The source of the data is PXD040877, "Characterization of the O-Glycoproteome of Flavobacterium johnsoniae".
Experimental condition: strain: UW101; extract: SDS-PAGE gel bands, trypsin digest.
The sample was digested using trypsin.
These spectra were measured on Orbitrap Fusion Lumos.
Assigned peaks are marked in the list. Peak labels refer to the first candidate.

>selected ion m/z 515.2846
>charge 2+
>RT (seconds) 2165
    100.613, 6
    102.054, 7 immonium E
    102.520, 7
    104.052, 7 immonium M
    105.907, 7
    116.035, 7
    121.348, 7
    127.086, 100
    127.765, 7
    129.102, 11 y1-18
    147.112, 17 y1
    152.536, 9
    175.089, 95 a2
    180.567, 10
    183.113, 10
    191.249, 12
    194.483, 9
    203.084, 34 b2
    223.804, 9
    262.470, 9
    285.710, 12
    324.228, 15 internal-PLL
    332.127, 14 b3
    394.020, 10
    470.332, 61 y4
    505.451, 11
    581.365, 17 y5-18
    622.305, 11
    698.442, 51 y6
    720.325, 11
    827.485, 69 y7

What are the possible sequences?
AMEVEPLLK
Est. probability: 0.99

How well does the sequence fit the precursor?
The expected m/z is 515.2861, making the error -2.9 ppm.

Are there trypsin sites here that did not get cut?
No site was missed.

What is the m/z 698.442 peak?
The identity of the m/z 698.442 peak is y6: the last 6 residues (VEPLLK), charge 1+.

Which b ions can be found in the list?
b2 and b3.